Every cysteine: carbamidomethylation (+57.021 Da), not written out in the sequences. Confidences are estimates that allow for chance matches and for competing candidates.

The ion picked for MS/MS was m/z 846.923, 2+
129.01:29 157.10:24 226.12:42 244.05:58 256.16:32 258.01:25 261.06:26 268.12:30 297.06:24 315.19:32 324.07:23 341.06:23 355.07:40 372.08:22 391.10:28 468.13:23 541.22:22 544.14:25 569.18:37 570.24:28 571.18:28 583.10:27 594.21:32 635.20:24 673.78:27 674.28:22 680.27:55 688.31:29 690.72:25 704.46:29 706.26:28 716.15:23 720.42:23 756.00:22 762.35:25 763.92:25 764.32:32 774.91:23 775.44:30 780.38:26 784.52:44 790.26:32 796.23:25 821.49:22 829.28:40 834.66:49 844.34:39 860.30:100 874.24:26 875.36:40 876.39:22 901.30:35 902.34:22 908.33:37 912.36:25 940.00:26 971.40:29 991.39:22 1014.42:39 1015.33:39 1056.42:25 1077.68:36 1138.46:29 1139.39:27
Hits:
1. IPQEFWQGIGEFNK - probable
Modifications: none; Chemical formula: C80H113N19O22; Calculated monoisotopic mass: 1691.8308 Da; Intensity explained: 14%; Cleavages seen: 5 of 13; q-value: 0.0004; From protein: DUF309 domain-containing protein (Tery_1566, Q115H8); Protein positions: 25-38; Protein's organism: Trichodesmium erythraeum; Neutral mass: 1691.831 Da
Annotation:
129.01	y1-H2O
261.06	y2
391.10	y3-NH3
468.13	b4
594.21	y5
764.32	y7
790.26	y13²⁺
912.36	b7-NH3
1138.46	b10-H2O
1139.39	b10-H2O 13C

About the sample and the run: Sample: Trichodesmium erythraeum IMS101. Sample details: strain: IMS101. Proteins were subjected to digestion with trypsin. Which instrument? Orbitrap Fusion. Fragment m/z values are accurate only to about 0.5.